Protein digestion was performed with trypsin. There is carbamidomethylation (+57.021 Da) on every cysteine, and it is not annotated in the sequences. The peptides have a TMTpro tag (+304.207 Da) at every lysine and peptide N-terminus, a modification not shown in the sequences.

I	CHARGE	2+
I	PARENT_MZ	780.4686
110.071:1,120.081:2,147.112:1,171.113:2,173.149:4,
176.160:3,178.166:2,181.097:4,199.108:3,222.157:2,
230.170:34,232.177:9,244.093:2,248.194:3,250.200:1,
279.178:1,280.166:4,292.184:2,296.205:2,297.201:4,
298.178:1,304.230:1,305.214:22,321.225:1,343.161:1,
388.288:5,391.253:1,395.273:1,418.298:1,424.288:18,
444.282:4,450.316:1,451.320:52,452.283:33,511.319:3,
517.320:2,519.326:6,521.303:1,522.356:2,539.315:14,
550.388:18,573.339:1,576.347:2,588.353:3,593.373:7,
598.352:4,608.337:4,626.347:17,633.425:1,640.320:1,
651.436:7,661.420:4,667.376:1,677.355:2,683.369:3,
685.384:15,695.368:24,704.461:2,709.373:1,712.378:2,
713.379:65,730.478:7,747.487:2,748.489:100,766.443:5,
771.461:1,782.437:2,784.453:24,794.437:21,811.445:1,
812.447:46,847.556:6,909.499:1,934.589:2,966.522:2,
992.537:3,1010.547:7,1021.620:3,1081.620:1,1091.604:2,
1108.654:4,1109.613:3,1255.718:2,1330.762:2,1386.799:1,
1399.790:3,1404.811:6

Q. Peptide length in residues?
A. Its length is 9 residues.

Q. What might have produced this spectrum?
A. FSSSVPTVK
Est. probability: 0.99

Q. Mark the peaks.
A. 120.081 immonium F; 171.113 int. PT-CO; 181.097 int. PT-H2O; 199.108 int. PT; 280.166 int. VPT-H2O; 298.178 int. VPT; 305.214 intact tag; 451.320 y1; 452.283 b1; 511.319 y7++; 521.303 b2-H2O; 539.315 b2; 550.388 y2; 598.352 a3; 608.337 b3-H2O; 626.347 b3; 633.425 y3-H2O; 651.436 y3; 685.384 a4; 695.368 b4-H2O; 713.379 b4; 730.478 y4-H2O; 748.489 y4; 771.461 parent-H2O++; 784.453 a5; 794.437 b5-H2O; 812.447 b5; 847.556 y5; 909.499 b6; 934.589 y6; 992.537 b7-H2O; 1010.547 b7; 1021.620 y7; 1081.620 a8; 1091.604 b8-H2O; 1108.654 y8; 1109.613 b8

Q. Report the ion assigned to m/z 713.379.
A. That peak, m/z 713.379, is b4: the first 4 residues (FSSS), charge 1+.